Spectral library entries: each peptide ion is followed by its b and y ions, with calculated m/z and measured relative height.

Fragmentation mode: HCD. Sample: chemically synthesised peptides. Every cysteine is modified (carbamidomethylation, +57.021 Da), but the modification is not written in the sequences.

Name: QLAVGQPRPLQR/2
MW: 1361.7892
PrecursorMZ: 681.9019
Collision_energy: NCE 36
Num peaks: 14
175.119 100 y1
242.150 75 b2
303.178 4 y2
313.187 62 b3
383.738 8 y6^2
513.314 54 y4
561.331 8 y10^2
617.873 8 y11^2
766.468 21 y6
850.489 8 b8
951.548 12 y8
1050.617 8 y9
1121.654 8 y10
1188.685 33 b11

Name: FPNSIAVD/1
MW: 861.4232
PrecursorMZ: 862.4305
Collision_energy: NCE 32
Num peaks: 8
233.113 9 y2
245.128 45 b2
359.171 48 b3
446.203 100 b4
559.287 35 b5
630.325 68 b6
715.362 14 y7
729.393 17 b7

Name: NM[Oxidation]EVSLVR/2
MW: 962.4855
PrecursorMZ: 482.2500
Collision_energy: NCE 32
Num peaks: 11
175.119 21 y1
262.086 36 b2
274.187 11 y2
387.271 13 y3
391.128 12 b3
425.229 4 y7^2
474.303 98 y4
490.197 2 b4
573.372 100 y5
702.414 88 y6
849.450 2 y7

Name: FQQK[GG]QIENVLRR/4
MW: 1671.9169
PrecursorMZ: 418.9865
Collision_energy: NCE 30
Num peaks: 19
175.119 13 y1
276.134 25 b2
323.669 3 b4^2
329.211 20 y5^2
331.220 2 y2
387.698 2 b5^2
393.733 62 y6^2
404.193 9 b3
423.918 3 y9^3
444.304 3 y3
450.275 100 y7^2
466.604 1 y10^3
509.290 2 y11^3
514.304 61 y8^2
635.373 5 y9^2
646.331 2 b4
657.415 2 y5
774.389 1 b5
786.458 1 y6

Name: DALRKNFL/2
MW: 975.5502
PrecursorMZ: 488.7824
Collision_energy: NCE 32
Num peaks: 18
132.102 57 y1
187.071 42 b2
279.170 56 y2
292.679 5 b5^2
300.155 5 b3
339.208 8 y5^2
349.701 55 b6^2
393.213 4 y3
395.750 23 y6^2
423.235 77 b7^2
431.269 86 y7^2
456.257 28 b4
521.308 9 y4
584.352 63 b5
677.409 47 y5
698.394 100 b6
790.493 46 y6
845.463 17 b7

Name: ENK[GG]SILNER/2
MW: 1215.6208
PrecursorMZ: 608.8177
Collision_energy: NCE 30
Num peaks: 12
175.119 21 y1
244.093 6 b2
304.162 17 y2
418.204 47 y3
486.231 14 b3
487.275 27 y7^2
531.289 82 y4
544.296 9 y8^2
644.373 40 y5
731.405 100 y6
799.431 3 b6
973.543 18 y7

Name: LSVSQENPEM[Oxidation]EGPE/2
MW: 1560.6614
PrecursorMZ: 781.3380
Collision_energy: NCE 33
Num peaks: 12
148.060 4 y1
201.123 7 b2
245.113 100 y2
302.135 25 y3
387.224 4 b4
431.177 5 y4
578.213 7 y5
644.325 4 b6
758.368 6 b7
804.308 24 y7
918.351 1 y8
984.463 1 b9

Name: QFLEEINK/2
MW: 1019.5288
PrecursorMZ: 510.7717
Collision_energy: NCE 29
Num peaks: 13
147.113 20 y1
261.156 58 y2
276.134 15 b2
373.208 25 y6^2
374.240 33 y3
389.218 7 b3
446.742 2 y7^2
503.282 70 y4
632.325 100 y5
647.304 1 b5
745.409 88 y6
874.430 5 b7
892.477 14 y7

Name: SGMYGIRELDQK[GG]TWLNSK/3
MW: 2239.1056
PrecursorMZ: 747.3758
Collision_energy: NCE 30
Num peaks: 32
145.061 11 b2
147.113 11 y1
234.145 19 y2
276.101 32 b3
348.188 38 y3
374.703 2 y6^2
439.165 2 b4
447.711 2 b8^2
461.272 26 y4
495.772 7 y7^2
496.186 2 b5
559.801 5 y8^2
617.315 4 y9^2
647.351 34 y5
738.378 4 y11^2
746.864 7 b12^2
748.399 66 y6
765.371 4 b7
797.388 5 b13^2
816.429 19 y12^2
872.971 17 y13^2
894.414 8 b8
901.481 91 y14^2
983.013 100 y15^2
990.537 15 y7
1007.498 12 b9
1048.533 14 y16^2
1077.044 9 y17^2
1118.595 8 y8
1122.525 30 b10
1233.622 6 y9
1250.583 12 b11

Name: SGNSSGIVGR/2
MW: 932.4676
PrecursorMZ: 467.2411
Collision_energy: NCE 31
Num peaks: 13
145.061 26 b2
175.119 12 y1
232.140 36 y2
259.104 20 b3
331.209 49 y3
346.136 12 b4
433.168 1 b5
444.293 18 y4
501.314 100 y5
588.346 95 y6
675.378 79 y7
789.421 14 y8
846.443 5 y9

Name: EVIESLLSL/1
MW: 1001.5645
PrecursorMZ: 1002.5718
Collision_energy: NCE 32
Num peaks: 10
132.102 1 y1
219.134 13 y2
229.118 100 b2
332.218 6 y3
342.202 85 b3
471.245 41 b4
558.277 58 b5
671.361 23 b6
784.445 4 b7
871.477 1 b8

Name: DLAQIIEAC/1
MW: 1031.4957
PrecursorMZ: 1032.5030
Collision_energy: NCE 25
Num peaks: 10
229.118 13 b2
250.086 11 y2
300.155 15 b3
428.214 63 b4
492.212 11 y4
541.298 100 b5
605.296 15 y5
654.382 48 b6
783.425 28 b7
854.462 30 b8

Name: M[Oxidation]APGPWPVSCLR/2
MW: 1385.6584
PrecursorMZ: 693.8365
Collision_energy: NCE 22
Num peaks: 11
219.080 6 b2
373.154 3 b4
507.763 3 y8^2
535.266 2 y4
584.800 100 y10^2
656.286 4 b6
731.387 10 y6
852.407 1 b8
1014.519 4 y8
1071.540 2 y9
1168.593 13 y10